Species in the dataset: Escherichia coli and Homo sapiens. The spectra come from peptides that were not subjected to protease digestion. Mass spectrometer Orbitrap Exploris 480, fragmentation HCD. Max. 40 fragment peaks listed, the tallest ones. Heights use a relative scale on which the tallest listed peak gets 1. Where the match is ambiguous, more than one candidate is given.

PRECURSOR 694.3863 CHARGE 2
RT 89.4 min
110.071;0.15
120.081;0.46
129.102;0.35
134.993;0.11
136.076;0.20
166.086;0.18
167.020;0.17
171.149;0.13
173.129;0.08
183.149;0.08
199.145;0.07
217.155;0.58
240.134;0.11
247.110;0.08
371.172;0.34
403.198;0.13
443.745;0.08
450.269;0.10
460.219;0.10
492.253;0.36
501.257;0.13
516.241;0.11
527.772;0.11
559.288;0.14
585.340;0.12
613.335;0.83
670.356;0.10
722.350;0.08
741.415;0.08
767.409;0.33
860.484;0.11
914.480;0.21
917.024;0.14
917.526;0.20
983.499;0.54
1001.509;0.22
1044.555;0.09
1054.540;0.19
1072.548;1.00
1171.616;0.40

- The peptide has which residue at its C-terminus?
  V (valine).

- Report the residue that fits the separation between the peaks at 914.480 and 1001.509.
  The residue mass of serine (S) is 87.032, which matches the gap of 87.029.

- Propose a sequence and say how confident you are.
  YPAAPLPGFSAVVV
Certainty: firm, 98%

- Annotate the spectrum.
  217.155 → y_2
403.198 → b_4
613.335 → b_6
767.409 → b_8
914.480 → b_9
1001.509 → b_10
1072.548 → b_11
1171.616 → b_12
199.145 → y_2-18
983.499 → b_10-18
1054.540 → b_11-18
585.340 → a_6
1044.555 → a_11
240.134 → internal PAA
450.269 → internal PAAPL
460.219 → internal PGFSA
559.288 → internal PGFSAV
120.081 → immonium F
136.076 → immonium Y